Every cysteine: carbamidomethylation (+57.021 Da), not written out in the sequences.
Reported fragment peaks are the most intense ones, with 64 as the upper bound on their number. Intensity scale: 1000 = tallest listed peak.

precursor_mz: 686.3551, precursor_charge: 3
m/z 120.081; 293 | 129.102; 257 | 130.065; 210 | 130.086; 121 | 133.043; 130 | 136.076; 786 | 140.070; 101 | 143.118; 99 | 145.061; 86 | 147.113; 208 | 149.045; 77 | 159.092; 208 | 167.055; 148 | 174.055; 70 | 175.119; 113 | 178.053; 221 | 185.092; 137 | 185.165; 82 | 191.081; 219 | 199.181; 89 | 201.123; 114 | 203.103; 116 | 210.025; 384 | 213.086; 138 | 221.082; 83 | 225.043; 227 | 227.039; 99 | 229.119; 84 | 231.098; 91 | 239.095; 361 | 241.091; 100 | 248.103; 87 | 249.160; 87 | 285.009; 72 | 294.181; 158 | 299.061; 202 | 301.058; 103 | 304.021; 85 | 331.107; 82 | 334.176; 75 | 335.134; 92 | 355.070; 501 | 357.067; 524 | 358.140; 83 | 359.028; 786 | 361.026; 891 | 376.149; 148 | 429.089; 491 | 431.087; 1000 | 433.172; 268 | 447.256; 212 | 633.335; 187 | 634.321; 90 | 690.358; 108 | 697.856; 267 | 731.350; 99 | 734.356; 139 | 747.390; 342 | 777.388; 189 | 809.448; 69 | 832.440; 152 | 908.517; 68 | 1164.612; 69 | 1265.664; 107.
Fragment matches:
ion	m/z
y1	147.113
y2	294.181
y5	634.321
y9	1164.612
y10	1265.664
y10++	633.335
y11++	697.856
y12++	747.390
y14++	832.440
b2	231.098
y1-H2O	129.102
y1-NH3	130.086
b2-H2O	213.086
b3-H2O	376.149
b4-H2O	433.172
a2	203.103
internal-YGL	334.176
Imm-F	120.081
Imm-Y	136.076
Suggested sequence: ETYGLVETFNLRPNEFK
Confidence in the match: 0.90
PTMs: none | Molecular formula: C94H141N23O29 | Calculated monoisotopic mass: 2056.0266 Da | Error: +8.2 ppm | Explained intensity: 29% | Bonds covered: 9 of 16 | Protein's organism: Homo sapiens | Observed mass: 2056.043 Da | Residues whose order the peaks leave open: E1-T2, G4-L5, F9-R12, P13-E15

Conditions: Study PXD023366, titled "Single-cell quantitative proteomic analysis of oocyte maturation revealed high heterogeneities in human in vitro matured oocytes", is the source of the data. The sample was sourced from Homo sapiens. Single-cell label-free proteomics compared human oocytes at the germinal vesicle (immature) stage with metaphase II oocytes matured in vitro or in vivo, to describe protein changes during maturation and heterogeneity of in vitro matured oocytes. Several oocytes were often taken from the same donor. Sample details: material: oocyte (single cell); time: germinal vesicle stage; treatment: none (immature). The protease here was trypsin. Instrument and fragmentation method: Q Exactive HF, HCD.